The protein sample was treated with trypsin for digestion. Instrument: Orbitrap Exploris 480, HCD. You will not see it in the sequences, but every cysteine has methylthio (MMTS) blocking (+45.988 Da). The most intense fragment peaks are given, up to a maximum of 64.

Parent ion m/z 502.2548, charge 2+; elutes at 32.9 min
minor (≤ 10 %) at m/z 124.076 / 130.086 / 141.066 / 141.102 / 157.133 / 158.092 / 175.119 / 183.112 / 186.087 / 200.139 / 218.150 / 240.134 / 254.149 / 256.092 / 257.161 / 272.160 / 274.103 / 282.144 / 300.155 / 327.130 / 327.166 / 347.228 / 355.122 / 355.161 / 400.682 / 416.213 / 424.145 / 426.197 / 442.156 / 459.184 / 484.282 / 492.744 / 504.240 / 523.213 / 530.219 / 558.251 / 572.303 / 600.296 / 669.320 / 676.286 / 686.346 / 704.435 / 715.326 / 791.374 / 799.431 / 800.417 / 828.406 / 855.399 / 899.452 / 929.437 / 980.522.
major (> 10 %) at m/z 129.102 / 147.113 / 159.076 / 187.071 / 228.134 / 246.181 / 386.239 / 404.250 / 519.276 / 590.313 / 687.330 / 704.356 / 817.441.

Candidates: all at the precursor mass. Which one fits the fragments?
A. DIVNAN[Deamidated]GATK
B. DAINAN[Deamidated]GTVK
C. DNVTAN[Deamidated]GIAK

B
Count of matched b and y ions: 1 for A, 10 for B and 2 for C.

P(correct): 99%
Assignments: y1 = 147.113; y2 = 246.181; y3 = 347.228; y4 = 404.250; y5 = 519.276; y6 = 590.313; y7 = 704.356; y8 = 817.441; b2 = 187.071; b3 = 300.155; y1-H2O = 129.102; y1-NH3 = 130.086; y4-H2O = 386.239; y6-H2O = 572.303; y7-H2O = 686.346; y7-NH3 = 687.330; y8-H2O = 799.431; y8-NH3 = 800.417; b3-H2O = 282.144; a2 = 159.076; a3 = 272.160; internal NA-CO = 158.092; internal NA = 186.087; internal IN-CO = 200.139; internal IN = 228.134; internal N[Deamidated]GT-H2O = 256.092; internal N[Deamidated]GT = 274.103